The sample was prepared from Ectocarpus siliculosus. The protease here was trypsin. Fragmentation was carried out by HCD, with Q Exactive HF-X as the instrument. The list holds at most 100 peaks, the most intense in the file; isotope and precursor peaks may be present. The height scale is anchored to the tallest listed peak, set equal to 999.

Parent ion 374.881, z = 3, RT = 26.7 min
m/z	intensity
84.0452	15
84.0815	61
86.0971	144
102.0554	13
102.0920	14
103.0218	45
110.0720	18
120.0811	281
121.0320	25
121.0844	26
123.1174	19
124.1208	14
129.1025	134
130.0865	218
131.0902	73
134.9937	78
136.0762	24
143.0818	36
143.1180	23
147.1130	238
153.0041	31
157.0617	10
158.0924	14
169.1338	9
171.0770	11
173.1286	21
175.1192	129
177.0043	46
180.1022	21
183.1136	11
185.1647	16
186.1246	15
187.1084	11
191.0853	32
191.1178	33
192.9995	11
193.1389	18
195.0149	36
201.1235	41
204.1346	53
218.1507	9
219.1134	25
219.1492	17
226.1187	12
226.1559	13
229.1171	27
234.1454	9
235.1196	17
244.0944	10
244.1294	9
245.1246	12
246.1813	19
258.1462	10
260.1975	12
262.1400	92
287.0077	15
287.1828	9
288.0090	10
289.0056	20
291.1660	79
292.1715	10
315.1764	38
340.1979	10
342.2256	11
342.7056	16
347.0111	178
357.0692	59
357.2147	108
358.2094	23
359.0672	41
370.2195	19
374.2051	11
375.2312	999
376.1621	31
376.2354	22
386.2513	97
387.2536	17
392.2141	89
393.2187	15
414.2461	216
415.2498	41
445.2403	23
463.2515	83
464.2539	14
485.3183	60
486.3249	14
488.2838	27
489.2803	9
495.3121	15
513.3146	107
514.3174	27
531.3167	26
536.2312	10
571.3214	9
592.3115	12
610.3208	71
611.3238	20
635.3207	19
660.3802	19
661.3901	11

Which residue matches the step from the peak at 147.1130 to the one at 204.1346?
The distance between the peaks is 57.0216, which fits the residue mass of glycine (G), 57.0215.

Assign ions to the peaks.
84.0815 (immonium K-NH3), 120.0811 (immonium F), 121.0844 (immonium F M+1), 129.1025 (y1-H2O), 130.0865 (y1-NH3), 147.1130 (y1), 158.0924 (b3++), 173.1286 (int(TV-CO)), 183.1136 (int(TV-H2O)), 186.1246 (y2-H2O), 187.1084 (y2-NH3), 191.1178 (int(FA-CO)), 201.1235 (int(TV)), 204.1346 (y2), 219.1134 (int(FA)), 258.1462 (int(GTV)), 287.1828 (a3), 291.1660 (y3), 292.1715 (y3 M+1), 315.1764 (b3), 357.2147 (int(GTVV)), 374.2051 (y4-H2O), 386.2513 (a4), 387.2536 (a4 M+1), 392.2141 (y4), 393.2187 (y4 M+1), 414.2461 (b4), 415.2498 (b4 M+1), 445.2403 (y5-H2O), 463.2515 (y5), 464.2539 (y5 M+1), 485.3183 (a5), 486.3249 (a5 M+1), 513.3146 (b5), 514.3174 (b5 M+1), 592.3115 (y6-H2O), 610.3208 (y6), 611.3238 (y6 M+1), 660.3802 (b6)

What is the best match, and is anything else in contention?
RGTVVFATSGK
Certainty: confident

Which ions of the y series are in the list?
y1, y2, y3, y4, y5 and y6.

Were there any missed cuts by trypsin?
n = 1; after R1.